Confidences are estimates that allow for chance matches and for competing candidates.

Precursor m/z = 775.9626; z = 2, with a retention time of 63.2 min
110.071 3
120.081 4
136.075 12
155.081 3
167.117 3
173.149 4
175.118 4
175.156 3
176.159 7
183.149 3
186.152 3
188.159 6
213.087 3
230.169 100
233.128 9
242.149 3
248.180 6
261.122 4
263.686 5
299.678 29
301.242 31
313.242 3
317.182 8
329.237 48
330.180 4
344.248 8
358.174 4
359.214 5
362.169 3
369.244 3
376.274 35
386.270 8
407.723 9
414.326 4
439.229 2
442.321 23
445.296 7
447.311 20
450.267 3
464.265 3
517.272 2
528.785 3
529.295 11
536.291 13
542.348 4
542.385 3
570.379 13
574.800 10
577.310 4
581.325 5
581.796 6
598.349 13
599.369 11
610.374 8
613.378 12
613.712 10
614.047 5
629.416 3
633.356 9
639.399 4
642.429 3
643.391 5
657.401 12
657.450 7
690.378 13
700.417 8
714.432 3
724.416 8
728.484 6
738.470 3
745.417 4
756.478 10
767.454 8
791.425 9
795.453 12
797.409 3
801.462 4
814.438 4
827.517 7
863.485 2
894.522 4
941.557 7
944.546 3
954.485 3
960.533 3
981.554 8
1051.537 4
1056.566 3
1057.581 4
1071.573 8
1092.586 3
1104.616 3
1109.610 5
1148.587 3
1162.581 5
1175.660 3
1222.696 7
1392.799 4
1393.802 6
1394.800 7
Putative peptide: [TMT6plex]-VIQSVANYAK[TMT6plex] (very strong)
Mods: a TMT 6/10/11-plex tag on the N-terminus and a TMT 6/10/11-plex tag on K10
Explained intensity: 48%
Cleavages seen: 9 of 9
Protein: Cyclin-G-associated kinase (Gak, Q99KY4)
Species: Mus musculus
Measured neutral mass: 1549.911 Da
Residues whose order the peaks leave open: none
Peak annotations: tag ion = 230.169, b1 = 329.237, y1 = 376.274, a1 = 301.242, b2 = 442.321, y2 = 447.311, b3 = 570.379, immonium Y = 136.075, y5 = 795.453, b5 = 756.478, y7 = 981.554, y4 = 724.416, y3 = 610.374, prec-NH3 2+ = 767.454, b7 = 941.557, y9 = 1222.696, b6 = 827.517, a5 = 728.484, y8 = 1109.610, y6 = 894.522, a2 = 414.326, b4-H2O = 639.399, b8 = 1104.616, b5-H2O = 738.470, y8-NH3 = 1092.586, a3 = 542.385, b9 = 1175.660

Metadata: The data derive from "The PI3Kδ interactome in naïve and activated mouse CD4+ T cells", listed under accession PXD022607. The sample material stems from Mus musculus. Sample conditions: material: CD4+ T cell blasts; extract: streptavidin affinity purification; mixed: p110δ-AviTag vs control pull-down, unstimulated vs TCR-stimulated. For digestion, trypsin was used. The measurements used Q Exactive Plus as the mass spectrometer and HCD for fragmentation.